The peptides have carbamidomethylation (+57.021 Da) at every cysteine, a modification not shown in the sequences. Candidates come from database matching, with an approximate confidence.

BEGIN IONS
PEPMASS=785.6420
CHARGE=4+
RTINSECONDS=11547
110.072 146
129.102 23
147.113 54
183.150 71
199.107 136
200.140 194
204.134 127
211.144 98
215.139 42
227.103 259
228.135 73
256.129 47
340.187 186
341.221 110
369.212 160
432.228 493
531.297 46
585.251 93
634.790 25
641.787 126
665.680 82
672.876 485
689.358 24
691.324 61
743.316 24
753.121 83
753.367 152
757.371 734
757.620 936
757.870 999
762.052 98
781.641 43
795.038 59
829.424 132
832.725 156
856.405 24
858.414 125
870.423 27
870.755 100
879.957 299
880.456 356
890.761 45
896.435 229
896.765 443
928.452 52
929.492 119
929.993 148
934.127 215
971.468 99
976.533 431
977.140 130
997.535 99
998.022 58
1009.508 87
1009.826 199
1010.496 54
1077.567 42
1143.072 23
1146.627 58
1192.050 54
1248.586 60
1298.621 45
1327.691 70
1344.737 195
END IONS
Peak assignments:
* 147.11 = y1 +K
* 204.13 = y2 +G
* 432.23 = y4 +PM
* 531.30 = y5 +V
* 879.96 = y17^2
* 929.49 = y18^2 +V
* 998.02 = y19^2 +H
* 665.68 = y19^3
* 689.36 = y20^3 +A
* 762.05 = y22^3 +MS
* 858.41 = y25^3 +SSD
* 896.44 = y26^3 +N
* 934.13 = y27^3 +I
* 977.14 = y28^3 +E
* 757.37 = y29^4 +P
* 211.14 = b2 +IP
* 340.19 = b3 +E
* 856.41 = b8
* 641.79 = b12^2
* 691.32 = b13^2 +V
* 1248.59 = b24^2
* 832.73 = b24^3
* 870.42 = b25^3 +I
* 129.10 = y1-H2O
* 183.15 = a2
* 110.07 = imm H
* 757.62 = y29^4 M+1
* 757.87 = y29^4 M+2
* 880.46 = y17^2 M+1
* 896.77 = y26^3 M+1
* 929.99 = y18^2 M+1
Candidate: IPEINSSDMSAHVTSPSGRVTEAEIVPMGK (high)
Chemical formula: C132H219N37O47S2
Mass error: +2.0 ppm
Backbone bonds with an ion: 15 of 29
Taxon: Homo sapiens
Order not fixed by the main ion series: S6-D8, M9-S10, T14-E24, P27-M28

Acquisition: Sample organism: Homo sapiens. Recorded for this sample: material: colorectal tissue, microdissected cells (FFPE); clinical group: cancer. Digestion of the proteins employed trypsin. Frag. method: HCD.